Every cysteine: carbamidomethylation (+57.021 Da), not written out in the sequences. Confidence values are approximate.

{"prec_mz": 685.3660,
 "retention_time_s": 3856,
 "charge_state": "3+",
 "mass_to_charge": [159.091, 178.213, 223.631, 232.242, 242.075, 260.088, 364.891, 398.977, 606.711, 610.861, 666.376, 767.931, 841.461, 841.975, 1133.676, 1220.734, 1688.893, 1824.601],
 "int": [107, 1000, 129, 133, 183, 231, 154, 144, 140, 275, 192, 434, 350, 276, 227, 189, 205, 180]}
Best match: DGSLFWQSPK(gg)RPPSPIK [0.80]; else DGSLFWQSPKRPPSPIK(gg) [0.10]
The fragments leave the site open.
Source protein: Ubiquitin-like modifier-activating enzyme 6 (UBA6, A0AVT1) | Protein positions: 730-746
Explained peaks (top candidate): 159.091: imm. W, 242.075: b3-18, 260.088: b3, 610.861: y10(2+), 666.376: y11-17(2+), 767.931: y12(2+), 841.461: y13(2+), 1133.676: y9

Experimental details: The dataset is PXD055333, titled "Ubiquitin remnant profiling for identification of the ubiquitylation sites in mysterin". The sample was sourced from Homo sapiens. Sample details: strain: HEK293T; material: cells; genotype: mysterin RING finger and RZ finger mutant (H4014N/H4509A) overexpression; extract: K-ε-GG ubiquitin remnant peptide enrichment. Peptides were produced with trypsin as the protease. The mass spectrometer used was Orbitrap Fusion Lumos, with HCD as the fragmentation method.